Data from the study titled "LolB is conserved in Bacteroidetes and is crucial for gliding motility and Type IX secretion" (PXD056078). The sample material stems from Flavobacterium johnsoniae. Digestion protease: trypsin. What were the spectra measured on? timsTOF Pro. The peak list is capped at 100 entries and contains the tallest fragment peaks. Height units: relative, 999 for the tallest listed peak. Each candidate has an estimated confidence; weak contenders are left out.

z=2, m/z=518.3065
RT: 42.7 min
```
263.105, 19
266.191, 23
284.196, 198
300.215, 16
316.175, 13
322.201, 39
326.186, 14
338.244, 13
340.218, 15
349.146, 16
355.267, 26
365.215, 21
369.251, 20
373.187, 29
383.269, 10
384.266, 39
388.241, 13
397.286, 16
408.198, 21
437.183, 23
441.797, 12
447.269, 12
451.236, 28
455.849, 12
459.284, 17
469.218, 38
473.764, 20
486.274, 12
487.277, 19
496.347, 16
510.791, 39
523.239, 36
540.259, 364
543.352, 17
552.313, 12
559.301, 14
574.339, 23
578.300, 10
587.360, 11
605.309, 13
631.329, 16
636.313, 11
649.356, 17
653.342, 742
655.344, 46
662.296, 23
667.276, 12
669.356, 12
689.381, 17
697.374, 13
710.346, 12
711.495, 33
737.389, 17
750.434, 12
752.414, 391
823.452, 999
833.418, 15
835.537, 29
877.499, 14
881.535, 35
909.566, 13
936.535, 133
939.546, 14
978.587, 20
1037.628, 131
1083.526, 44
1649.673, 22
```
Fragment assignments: 469.218 = y3, 540.259 = y4, 653.342 = y5, 752.414 = y6, 823.452 = y7, 936.535 = y8, 284.196 = b3, 383.269 = b4, 496.347 = b5, 523.239 = y4-NH3, 636.313 = y5-NH3, 266.191 = b3-H2O, 355.267 = a4
Match: VLAVLAMYR
Estimated probability: 99%
Theoretical neutral mass: 1034.5947 Da